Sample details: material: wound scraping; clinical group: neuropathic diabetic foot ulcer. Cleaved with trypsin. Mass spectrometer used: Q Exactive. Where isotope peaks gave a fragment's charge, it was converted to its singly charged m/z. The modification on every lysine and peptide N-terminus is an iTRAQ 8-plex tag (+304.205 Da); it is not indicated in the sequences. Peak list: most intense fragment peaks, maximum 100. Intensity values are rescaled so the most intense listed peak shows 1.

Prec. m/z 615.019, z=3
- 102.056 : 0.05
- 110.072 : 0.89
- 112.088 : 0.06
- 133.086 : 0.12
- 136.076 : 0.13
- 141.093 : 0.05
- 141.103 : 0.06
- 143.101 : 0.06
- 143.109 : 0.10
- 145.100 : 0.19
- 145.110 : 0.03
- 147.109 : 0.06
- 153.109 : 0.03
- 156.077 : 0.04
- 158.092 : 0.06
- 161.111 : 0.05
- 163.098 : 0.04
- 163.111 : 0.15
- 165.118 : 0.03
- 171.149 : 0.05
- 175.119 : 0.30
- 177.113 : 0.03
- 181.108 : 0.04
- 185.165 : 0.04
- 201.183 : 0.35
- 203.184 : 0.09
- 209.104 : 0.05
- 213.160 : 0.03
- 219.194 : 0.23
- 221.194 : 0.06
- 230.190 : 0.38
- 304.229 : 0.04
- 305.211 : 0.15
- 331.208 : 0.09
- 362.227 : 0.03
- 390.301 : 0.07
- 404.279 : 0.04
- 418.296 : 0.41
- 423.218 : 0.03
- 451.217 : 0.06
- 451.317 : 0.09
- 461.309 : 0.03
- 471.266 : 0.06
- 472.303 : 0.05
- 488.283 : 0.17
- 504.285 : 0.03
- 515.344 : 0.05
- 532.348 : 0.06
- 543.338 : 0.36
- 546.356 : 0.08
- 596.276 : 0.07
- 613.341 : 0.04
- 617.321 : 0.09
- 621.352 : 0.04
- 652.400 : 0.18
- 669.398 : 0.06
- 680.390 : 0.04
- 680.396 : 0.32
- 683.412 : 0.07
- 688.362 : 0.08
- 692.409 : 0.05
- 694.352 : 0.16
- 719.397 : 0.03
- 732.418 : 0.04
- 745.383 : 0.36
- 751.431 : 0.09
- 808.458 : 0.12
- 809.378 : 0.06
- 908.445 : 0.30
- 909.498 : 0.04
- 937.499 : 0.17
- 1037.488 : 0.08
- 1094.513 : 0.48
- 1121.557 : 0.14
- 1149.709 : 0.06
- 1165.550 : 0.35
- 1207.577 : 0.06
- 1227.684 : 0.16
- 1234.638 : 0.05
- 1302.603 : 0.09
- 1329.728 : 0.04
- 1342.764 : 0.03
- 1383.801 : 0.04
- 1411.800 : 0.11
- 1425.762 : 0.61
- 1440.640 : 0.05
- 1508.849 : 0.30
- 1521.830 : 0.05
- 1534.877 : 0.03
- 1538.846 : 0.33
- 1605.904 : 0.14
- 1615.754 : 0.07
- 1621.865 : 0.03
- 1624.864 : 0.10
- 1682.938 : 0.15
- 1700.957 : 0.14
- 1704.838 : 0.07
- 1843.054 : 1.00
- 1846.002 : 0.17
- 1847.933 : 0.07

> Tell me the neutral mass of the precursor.
Taking the proton mass 1.00728 off the m/z and then multiplying by 3 gives 1842.035 Da.

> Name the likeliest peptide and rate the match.
LPSKDYAEVGR (99%)

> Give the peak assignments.
102.056 -> Imm-E; 112.088 -> Imm-R-NH3; 136.076 -> Imm-Y; 158.092 -> y1-NH3; 175.119 -> y1; 305.211 -> intact tag; 331.208 -> y3; 390.301 -> a1; 418.296 -> b1; 515.344 -> b2; 692.409 -> b7++; 694.352 -> y6; 809.378 -> y7; 1149.709 -> b5; 1383.801 -> b7; 1425.762 -> y10; 1843.054 -> parent

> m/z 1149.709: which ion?
m/z 1149.709 is labelled b5, which refers to the first 5 residues (LPSKD), charge 1+.

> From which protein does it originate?
Haptoglobin (HP, P00738), residues 267 to 277.

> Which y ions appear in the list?
y1, y3, y6, y7 and y10.

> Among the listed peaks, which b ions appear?
b1, b2, b5 and b7.